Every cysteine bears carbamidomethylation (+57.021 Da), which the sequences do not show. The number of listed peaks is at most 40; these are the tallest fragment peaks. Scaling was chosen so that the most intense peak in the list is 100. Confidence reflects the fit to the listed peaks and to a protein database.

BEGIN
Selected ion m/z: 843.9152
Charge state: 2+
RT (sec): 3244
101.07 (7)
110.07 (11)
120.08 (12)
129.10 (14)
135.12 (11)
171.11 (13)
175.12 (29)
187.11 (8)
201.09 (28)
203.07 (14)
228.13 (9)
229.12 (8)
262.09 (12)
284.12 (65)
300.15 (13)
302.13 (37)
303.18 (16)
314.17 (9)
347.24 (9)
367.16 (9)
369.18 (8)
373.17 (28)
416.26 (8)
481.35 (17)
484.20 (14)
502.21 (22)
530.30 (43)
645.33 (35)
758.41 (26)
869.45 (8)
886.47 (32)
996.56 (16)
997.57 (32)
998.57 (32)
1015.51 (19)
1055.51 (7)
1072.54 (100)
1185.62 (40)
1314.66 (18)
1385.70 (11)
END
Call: DSVAELGEQIDNLQR
Probability: 99%
Could also be: n/a
Intensity explained: 79%; Backbone bonds with an ion: 13 of 14; Termini: one end was not made by the enzyme
Peak annotations: [(1072.54, "y9"), (284.12, "b3-H2O"), (530.30, "y4"), (1185.62, "y10"), (302.13, "b3"), (645.33, "y5"), (886.47, "y7"), (175.12, "y1"), (201.09, "int(AE)"), (373.17, "b4"), (758.41, "y6"), (502.21, "b5"), (1015.51, "y8"), (1314.66, "y11"), (303.18, "y2"), (203.07, "b2"), (484.20, "b5-H2O"), (171.11, "int(VA)"), (300.15, "int(VAE)"), (1385.70, "y12"), (228.13, "int(NL)"), (314.17, "int(AEL)"), (416.26, "y3"), (869.45, "y7-NH3"), (229.12, "int(ID)"), (187.11, "int(SV)"), (101.07, "immonium Q"), (1055.51, "y9-NH3")]

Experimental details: Source organism: Mus musculus. Sample conditions: treatment: pulsed SILAC heavy lysine diet. Digestion was done with trypsin. Peptide fragmentation: HCD.